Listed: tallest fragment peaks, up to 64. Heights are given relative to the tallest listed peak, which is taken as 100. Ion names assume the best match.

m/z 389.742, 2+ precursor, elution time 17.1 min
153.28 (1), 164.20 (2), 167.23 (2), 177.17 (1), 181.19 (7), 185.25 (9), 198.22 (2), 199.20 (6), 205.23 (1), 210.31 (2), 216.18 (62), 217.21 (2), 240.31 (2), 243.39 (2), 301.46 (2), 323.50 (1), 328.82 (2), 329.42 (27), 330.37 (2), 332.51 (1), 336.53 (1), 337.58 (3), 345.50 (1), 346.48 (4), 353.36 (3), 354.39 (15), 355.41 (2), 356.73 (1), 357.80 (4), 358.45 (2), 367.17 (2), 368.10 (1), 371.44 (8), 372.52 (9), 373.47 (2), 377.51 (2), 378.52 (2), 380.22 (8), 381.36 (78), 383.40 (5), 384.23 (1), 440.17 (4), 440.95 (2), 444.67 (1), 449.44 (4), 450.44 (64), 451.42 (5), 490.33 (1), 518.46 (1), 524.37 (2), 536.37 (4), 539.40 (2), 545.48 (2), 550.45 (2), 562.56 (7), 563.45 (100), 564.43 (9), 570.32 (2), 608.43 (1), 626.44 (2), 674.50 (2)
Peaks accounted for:
mz,ion
563.45,y5
450.44,y4
216.18,b2
329.42,b3
564.43,y5 iso1
199.20,b2-NH3
451.42,y4 iso1
346.48,y6++
353.36,y3
626.44,b6
198.22,b2-H2O
240.31,y2
674.50,y6-NH3
What it could be:
1. SQIPLSK[Label:13C(6)] - 0.99
Modifications: a heavy SILAC label on K7
Calculated mass: 777.4692 Da
Matched intensity: 57%
Bonds covered: 6 of 6
Protein match: X-ray repair cross-complementing protein 5 (XRCC5, P13010)
Residues the ladder does not order: none

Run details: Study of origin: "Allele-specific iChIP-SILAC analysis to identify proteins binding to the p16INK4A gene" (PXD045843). The sample under study is from Homo sapiens. Recorded for this sample: strain: HCT116; material: cells; treatment: anti-FLAG immunoprecipitation (iChIP of p16INK4A locus). Proteolytic enzyme: trypsin. The spectra come from LTQ Orbitrap Velos, and fragmentation was by CID. Low-resolution MS/MS; allow 0.5 m/z on fragment masses.